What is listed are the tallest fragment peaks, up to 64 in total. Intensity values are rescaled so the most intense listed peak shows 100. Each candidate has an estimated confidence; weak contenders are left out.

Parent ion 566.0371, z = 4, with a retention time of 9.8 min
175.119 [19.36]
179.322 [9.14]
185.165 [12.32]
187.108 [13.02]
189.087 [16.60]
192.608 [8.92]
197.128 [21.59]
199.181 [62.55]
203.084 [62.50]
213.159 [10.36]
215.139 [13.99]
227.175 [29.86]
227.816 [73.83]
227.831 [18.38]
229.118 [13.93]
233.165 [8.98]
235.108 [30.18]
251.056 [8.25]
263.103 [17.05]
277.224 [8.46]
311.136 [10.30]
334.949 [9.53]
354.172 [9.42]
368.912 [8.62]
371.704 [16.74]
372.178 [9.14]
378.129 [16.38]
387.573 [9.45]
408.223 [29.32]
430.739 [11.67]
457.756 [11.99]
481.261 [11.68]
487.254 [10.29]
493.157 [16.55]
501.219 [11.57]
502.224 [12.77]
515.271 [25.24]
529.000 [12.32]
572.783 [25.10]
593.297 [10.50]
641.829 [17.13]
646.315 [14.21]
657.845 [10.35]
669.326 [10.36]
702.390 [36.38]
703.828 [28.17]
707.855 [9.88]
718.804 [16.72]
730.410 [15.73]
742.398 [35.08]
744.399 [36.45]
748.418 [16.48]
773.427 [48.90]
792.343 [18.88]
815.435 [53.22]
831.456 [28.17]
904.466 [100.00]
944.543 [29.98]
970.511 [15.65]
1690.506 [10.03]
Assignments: {"744.399": "y7", "815.435": "y8 +A", "408.223": "y8 2+", "457.756": "y9 2+ +V", "515.271": "y10 2+ +D", "572.783": "y11 2+ +D", "646.315": "y12 2+ +F", "703.828": "y13 2+ +D", "742.398": "b6", "371.704": "b6 2+", "970.511": "b8 +ID", "372.178": "int ELE", "378.129": "int DFD", "493.157": "int DFDD", "501.219": "int ELEE"}
Shortlist:
  LKELEEIDFDDVAGSSHTKK (0.90)
Modifications: none
Formula: C98H157N25O36
Calculated mass: 2260.1223 Da
Matched intensity: 27%
Backbone bonds with an ion: 8 of 19
Order taken from the database: L1-E6, G14-K20

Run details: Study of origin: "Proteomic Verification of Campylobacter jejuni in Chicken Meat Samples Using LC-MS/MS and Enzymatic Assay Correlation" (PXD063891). Conditions of this sample: material: bacterial colonies isolated from retail chicken meat; medium: selective agar, microaerobic, 37 °C; extract: whole-cell lysate, in-gel trypsin digest. Protease used: trypsin. Instrument | Orbitrap Exploris 240.